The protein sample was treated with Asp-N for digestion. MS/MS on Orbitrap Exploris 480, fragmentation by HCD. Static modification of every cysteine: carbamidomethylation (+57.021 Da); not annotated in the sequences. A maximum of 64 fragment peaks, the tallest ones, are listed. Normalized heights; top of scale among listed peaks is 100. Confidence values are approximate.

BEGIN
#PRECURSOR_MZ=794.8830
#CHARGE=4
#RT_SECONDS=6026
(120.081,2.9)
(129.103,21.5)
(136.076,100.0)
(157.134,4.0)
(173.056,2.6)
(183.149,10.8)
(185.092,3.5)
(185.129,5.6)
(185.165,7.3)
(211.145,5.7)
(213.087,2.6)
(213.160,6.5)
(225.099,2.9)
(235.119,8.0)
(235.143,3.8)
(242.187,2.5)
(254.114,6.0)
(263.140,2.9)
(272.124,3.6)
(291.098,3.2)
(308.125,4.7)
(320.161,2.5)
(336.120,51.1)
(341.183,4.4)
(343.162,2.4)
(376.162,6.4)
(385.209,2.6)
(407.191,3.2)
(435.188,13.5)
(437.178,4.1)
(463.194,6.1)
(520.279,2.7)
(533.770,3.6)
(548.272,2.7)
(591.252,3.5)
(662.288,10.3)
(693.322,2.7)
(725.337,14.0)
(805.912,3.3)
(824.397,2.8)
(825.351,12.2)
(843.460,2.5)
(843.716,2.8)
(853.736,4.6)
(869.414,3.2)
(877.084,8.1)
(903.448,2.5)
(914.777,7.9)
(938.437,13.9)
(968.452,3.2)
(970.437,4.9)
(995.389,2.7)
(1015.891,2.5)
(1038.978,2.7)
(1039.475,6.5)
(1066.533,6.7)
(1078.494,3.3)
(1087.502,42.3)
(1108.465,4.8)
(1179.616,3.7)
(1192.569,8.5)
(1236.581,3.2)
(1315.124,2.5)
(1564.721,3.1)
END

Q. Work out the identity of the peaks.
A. 136.076 Imm-Y, 157.134 int LA-CO, 173.056 b2, 183.149 int PI-CO, 185.092 int SP, 185.129 int LA, 185.165 int VL-CO, 211.145 int PI, 213.160 int VL, 225.099 int HS, 235.119 int PH, 235.143 int YV-CO, 242.187 int LK, 254.114 int SSP-H2O, 263.140 int YV, 272.124 int SSP, 308.125 a3, 320.161 int GYV, 336.120 b3, 343.162 int ASSP, 376.162 y3, 385.209 int SSPI, 407.191 a4, 435.188 b4, 437.178 int PHSD, 463.194 y4, 520.279 a5, 533.770 y9 2+, 548.272 b5, 591.252 y5, 662.288 y6, 725.337 y18 3+, 824.397 y21 3+, 825.351 y7, 869.414 y14 2+, 877.084 y23 3+, 914.777 y24 3+, 938.437 y8, 970.437 y16 2+, 1038.978 y17 2+, 1039.475 y17 2+ M+1, 1066.533 y9, 1078.494 y18-H2O 2+, 1087.502 y18 2+, 1179.616 y10, 1192.569 y20 2+, 1315.124 y23 2+

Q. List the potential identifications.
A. DGYVLASSPIPHSDWNEELKLYAQSHGY 99%

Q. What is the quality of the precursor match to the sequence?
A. That is an error of +4.5 ppm, since the calculated m/z is 794.8794.

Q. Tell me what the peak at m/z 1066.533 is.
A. The annotation at m/z 1066.533 is y9, which stands for the last 9 residues (KLYAQSHGY), charge 1+.

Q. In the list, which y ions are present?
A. y3, y4, y5, y6, y7, y8, y9, y10, y14, y16, y17, y18, y20, y21, y23 and y24.